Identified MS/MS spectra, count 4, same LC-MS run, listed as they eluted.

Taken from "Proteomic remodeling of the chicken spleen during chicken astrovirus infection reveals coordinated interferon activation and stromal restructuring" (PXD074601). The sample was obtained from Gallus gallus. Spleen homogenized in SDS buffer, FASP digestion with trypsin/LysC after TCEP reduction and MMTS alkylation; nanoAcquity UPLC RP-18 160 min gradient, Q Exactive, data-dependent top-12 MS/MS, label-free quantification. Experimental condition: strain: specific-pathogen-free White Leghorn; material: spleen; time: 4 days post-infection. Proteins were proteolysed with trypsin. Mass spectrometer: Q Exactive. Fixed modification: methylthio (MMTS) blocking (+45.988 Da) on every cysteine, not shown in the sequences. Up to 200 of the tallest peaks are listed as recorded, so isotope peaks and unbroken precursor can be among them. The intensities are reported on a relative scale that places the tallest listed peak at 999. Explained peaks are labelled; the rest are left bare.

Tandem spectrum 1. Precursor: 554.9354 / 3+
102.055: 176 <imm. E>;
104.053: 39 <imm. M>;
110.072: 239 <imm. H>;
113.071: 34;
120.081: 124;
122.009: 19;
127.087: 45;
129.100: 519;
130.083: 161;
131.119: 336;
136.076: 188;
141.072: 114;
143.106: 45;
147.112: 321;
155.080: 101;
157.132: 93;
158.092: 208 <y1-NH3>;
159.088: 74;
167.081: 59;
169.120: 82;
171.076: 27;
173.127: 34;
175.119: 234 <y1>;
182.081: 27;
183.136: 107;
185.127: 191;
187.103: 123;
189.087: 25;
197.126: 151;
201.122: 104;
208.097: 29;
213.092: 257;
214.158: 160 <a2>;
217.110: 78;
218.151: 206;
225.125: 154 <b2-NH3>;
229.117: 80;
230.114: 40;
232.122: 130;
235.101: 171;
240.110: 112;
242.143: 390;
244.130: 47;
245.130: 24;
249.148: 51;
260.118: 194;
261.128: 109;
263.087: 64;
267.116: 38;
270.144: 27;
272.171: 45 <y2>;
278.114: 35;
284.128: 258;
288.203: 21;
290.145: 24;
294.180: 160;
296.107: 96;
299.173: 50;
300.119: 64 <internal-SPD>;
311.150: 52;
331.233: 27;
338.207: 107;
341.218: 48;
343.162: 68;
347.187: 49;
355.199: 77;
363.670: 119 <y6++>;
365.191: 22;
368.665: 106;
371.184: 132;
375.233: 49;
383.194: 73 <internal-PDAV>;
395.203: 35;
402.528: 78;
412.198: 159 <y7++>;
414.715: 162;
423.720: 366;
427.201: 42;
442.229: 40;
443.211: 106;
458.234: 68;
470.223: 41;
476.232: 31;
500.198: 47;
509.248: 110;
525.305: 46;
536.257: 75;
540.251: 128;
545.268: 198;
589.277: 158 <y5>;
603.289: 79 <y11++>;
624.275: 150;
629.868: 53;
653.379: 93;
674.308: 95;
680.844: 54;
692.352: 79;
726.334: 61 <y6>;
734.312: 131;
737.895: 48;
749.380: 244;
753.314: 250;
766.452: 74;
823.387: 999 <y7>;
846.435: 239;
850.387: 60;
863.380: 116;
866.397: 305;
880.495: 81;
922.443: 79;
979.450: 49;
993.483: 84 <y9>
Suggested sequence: LQESPDAVPHGEMPR (0.99)
Looks chimeric with: LCPGTTDVTR [z=2] - b2 263.09, y3 375.23, y6 692.35, y7 749.38, y8 846.44

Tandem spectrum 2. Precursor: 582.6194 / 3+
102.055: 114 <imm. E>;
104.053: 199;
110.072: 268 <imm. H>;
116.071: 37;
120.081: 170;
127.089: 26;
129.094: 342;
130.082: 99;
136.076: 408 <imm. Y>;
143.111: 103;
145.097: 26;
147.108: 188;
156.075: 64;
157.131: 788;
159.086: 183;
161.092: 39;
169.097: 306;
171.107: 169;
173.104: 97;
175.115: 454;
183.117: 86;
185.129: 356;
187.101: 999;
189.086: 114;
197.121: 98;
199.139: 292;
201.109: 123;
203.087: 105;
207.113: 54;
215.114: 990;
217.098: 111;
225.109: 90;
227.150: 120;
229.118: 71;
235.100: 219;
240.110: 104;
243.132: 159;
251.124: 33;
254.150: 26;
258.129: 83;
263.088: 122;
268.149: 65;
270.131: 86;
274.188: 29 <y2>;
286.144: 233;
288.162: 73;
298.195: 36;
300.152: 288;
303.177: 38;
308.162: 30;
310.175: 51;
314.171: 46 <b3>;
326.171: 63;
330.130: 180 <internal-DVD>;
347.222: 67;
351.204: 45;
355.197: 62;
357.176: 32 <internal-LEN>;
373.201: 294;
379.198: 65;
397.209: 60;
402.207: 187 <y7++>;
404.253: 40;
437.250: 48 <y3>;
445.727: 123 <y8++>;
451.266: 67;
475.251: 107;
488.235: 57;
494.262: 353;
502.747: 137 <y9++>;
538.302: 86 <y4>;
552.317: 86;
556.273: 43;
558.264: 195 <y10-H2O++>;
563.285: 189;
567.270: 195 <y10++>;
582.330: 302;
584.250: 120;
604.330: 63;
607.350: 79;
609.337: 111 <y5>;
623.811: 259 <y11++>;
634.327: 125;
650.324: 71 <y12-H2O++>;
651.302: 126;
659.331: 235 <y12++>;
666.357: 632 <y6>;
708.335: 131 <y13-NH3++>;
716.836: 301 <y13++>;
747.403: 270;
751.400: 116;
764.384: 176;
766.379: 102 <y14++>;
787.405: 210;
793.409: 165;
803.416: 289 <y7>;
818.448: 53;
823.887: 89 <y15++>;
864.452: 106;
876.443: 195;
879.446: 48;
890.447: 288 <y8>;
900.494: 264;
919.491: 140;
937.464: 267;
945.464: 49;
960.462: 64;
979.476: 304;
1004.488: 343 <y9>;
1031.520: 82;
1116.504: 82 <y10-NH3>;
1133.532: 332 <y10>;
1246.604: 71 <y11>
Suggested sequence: VDVDALENSHGATYVR (0.99)

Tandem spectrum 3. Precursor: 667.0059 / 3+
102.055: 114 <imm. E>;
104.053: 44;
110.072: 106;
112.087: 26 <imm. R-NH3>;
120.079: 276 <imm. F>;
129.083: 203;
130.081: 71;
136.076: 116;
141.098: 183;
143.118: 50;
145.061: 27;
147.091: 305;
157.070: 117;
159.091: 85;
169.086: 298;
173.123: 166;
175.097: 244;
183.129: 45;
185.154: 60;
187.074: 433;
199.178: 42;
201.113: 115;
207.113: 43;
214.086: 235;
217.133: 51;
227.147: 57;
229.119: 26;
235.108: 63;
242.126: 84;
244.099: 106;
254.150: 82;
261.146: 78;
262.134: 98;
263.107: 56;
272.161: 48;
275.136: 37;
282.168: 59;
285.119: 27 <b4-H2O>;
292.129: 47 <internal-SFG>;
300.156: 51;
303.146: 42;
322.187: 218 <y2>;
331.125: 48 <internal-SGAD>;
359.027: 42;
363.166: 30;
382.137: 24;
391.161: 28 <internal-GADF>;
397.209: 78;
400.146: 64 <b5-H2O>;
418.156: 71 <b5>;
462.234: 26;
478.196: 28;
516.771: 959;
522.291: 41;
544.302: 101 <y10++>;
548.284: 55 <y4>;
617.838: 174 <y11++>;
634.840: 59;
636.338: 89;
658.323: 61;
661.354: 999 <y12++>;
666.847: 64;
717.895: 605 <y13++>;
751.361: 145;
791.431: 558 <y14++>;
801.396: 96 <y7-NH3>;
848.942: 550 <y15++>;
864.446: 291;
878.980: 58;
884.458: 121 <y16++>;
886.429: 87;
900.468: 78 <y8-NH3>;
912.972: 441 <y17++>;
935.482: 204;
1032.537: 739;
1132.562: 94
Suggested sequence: SSGADFISFGLVGGRPEFR (0.99)
Looks chimeric with: EGIPALDNFLDK [z=2] - b3 300.16, b4 397.21, y4 522.29, y5 636.34, y6 751.36, y7 864.45, y8 935.48, y9 1032.54

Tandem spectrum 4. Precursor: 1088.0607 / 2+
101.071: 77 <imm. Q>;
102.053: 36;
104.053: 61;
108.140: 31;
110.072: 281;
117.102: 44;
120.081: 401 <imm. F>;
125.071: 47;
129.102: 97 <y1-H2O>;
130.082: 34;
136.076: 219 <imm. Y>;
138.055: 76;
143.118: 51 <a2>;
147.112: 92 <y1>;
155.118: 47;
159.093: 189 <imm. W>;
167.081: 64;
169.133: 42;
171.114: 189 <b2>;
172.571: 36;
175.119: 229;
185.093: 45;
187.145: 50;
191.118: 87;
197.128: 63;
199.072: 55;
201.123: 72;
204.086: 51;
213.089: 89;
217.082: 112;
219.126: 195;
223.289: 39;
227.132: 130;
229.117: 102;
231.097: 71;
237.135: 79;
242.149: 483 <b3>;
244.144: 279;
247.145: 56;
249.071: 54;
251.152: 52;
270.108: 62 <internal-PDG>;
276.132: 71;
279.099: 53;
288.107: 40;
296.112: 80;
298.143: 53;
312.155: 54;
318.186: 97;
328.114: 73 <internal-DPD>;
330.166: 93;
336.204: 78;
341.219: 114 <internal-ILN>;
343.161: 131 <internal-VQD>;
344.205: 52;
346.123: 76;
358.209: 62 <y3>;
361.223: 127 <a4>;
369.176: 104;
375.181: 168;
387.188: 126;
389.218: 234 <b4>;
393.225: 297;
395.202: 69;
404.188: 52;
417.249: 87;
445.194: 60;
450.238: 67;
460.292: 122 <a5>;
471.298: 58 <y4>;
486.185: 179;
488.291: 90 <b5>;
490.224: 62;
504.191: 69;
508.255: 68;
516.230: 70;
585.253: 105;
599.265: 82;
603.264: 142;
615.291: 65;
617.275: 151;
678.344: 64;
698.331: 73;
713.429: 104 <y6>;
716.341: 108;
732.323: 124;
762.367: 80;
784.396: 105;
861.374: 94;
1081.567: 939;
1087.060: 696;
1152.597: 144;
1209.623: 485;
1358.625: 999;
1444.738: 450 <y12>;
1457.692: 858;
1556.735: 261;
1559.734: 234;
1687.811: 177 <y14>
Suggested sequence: GLAFVQDPDGYWIEILNPK (0.99)